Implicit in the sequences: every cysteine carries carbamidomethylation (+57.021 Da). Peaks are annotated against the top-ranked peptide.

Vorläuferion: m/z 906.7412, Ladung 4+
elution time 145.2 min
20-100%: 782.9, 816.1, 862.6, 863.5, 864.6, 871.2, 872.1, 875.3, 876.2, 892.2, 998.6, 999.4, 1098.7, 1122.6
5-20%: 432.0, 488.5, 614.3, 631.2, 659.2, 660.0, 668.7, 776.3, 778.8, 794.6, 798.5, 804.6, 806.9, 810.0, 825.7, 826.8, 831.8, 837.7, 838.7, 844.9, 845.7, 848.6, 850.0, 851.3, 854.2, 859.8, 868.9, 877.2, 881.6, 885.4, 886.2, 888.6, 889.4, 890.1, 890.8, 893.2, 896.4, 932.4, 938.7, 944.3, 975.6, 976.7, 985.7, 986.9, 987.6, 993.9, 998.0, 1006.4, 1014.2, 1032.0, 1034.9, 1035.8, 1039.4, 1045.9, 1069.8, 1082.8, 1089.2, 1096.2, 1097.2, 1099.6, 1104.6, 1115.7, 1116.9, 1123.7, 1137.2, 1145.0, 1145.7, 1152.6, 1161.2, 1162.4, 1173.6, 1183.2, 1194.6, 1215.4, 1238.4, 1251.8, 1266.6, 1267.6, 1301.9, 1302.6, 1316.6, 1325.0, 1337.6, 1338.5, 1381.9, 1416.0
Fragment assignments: 862.6 [y8], 432.0 [y8^2+], 975.6 [y9 +L], 875.3 [y17^2+], 1145.0 [y22^2+], 1194.6 [y23^2+ +V], 1238.4 [y24^2+ +S], 1416.0 [y28^2+], 944.3 [y28^3+], 998.6 [y29^3+ +Y], 1069.8 [y31^3+ +NV], 1098.7 [y32^3+ +S], 1122.6 [y33^3+ +A], 631.2 [b6], 851.3 [b8 +YG], 888.6 [b17^2+], 1006.4 [b19^2+ +VH], 1381.9 [b27^2+], 614.3 [b6-17], 776.3 [b7-18], 932.4 [b9-18], 1173.6 [b23-18^2+], 1266.6 [b25-18^2+], 863.5 [y8 iso1]
Shortlist:
- CVASNVYGVAQSVVN(deam)LIVHGPPTVSVLPEGPVHVK	45%
- CVASNVYGVAQSVVNLIVHGPPTVSVLPEGPVHVK at M+1	40%

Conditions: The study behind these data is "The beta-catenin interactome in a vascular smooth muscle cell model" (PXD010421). The sample derives from Rattus norvegicus. Conditions of this sample: strain: A10 (ATCC CRL-1476); material: aortic vascular smooth muscle cells; medium: high glucose DMEM with 10% fetal bovine serum; treatment: rabbit serum control pull-down; extract: immunoprecipitate eluate. Peptides were produced with trypsin as the protease. Instrument = LTQ Orbitrap Elite; fragmentation = CID. Fragment tolerance: 0.5 m/z.